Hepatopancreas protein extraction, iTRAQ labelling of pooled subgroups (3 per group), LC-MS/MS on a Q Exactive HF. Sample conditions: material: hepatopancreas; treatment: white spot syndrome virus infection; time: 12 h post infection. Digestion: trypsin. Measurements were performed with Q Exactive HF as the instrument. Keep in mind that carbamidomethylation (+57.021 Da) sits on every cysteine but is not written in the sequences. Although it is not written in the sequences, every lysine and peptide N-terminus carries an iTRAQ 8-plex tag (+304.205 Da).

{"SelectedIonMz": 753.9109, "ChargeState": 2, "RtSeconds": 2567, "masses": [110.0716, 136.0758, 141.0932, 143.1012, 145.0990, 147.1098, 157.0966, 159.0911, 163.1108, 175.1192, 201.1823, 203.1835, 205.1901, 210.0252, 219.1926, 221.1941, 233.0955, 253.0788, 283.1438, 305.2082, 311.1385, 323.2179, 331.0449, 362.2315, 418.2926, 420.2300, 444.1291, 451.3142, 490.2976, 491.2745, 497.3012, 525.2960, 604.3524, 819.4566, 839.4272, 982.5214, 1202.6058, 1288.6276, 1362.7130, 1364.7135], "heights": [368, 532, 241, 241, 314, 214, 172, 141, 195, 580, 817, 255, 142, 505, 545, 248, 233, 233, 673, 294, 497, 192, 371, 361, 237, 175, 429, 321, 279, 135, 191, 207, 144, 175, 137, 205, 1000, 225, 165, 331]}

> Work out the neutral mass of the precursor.
First m/z − 1.00728, then × 2: 1505.807 Da.

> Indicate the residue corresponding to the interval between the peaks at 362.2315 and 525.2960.
Gap: 163.0645 | Match: tyrosine (Y) | Residue mass: 163.0633

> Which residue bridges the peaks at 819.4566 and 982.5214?
The interval measures 163.0648 and matches tyrosine (Y), residue mass 163.0633.

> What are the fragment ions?
175.1192 [y1], 490.2976 [y4], 819.4566 [y7], 982.5214 [y8], 362.2315 [b1], 525.2960 [b2], 497.3012 [a2], 136.0758 [Imm-Y]

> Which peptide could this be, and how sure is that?
GYYSLETLTR [99%]

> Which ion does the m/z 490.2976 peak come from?
m/z: 490.2976 | Ion: y4 | Description: the last 4 residues (TLTR), charge 1+

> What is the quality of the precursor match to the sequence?
Calc. m/z 753.9089, error +2.6 ppm.

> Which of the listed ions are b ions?
b1 and b2.